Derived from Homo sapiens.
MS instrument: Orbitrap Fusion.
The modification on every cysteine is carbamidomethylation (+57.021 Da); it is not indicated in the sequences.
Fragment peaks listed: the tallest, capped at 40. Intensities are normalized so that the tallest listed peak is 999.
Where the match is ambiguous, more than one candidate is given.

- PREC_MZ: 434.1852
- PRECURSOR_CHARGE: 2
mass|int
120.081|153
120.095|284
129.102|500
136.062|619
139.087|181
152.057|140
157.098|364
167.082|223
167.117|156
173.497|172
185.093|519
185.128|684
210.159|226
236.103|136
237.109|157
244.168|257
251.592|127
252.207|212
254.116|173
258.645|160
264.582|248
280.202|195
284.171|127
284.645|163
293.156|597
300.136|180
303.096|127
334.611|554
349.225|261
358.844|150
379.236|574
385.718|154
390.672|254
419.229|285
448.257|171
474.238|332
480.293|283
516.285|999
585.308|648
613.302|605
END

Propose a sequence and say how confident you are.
{"SPS(+79.97)PSFR(+10.01)": 0.99}

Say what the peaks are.
185.128 = y1+, 419.229 = y3+, 516.285 = y4+, 258.645 = y4++, 390.672 = y6++, 185.093 = b2+, 167.117 = y1-H2O+, 585.308 = y5-H3PO4+, 293.156 = y5-H3PO4++, 167.082 = b2-H2O+, 254.116 = b3-H3PO4+, 157.098 = a2+, 120.081 = immonium F

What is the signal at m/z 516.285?
You are looking at y4+ at m/z 516.285, which corresponds to the last 4 residues (PSFR), charge 1+.

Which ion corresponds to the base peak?
Ion: y4+. m/z: 516.285. Corresponds to the last 4 residues (PSFR), charge 1+.